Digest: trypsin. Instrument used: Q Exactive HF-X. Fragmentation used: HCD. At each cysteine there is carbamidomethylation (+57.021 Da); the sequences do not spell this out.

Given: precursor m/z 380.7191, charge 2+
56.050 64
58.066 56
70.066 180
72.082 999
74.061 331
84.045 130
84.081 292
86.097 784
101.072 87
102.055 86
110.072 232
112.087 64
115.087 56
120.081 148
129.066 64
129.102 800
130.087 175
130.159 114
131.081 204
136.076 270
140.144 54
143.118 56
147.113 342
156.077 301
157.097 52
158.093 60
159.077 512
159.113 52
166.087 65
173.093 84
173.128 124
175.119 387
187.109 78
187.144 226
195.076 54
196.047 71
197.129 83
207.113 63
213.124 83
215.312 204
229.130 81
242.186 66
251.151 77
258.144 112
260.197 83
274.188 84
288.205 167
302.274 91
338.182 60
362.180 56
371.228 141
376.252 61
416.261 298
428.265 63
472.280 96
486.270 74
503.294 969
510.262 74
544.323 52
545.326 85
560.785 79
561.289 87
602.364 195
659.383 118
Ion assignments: 175.119 -> y1 +R; 416.261 -> y4 +GIA; 503.294 -> y5 +S; 602.364 -> y6 +V; 659.383 -> y7 +G; 159.077 -> b2 +TG; 258.144 -> b3 +V; 158.093 -> y1-NH3; 229.130 -> y2-NH3; 486.270 -> y5-NH3; 74.061 -> a1; 131.081 -> a2; 129.102 -> internal GV-CO; 157.097 -> internal GV; 159.113 -> internal VS-CO; 187.109 -> internal VS; 72.082 -> imm V; 86.097 -> imm L/I; 112.087 -> imm R-NH3
Best hit: TGVSGIAR [0.99]
Modifications: none | Calculated monoisotopic mass: 759.4239 Da | Precursor mass error: -0.3 ppm | Intensity explained: 54% | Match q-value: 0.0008 | Measured neutral mass: 759.424 Da | Stretches of unproven order: G5-A7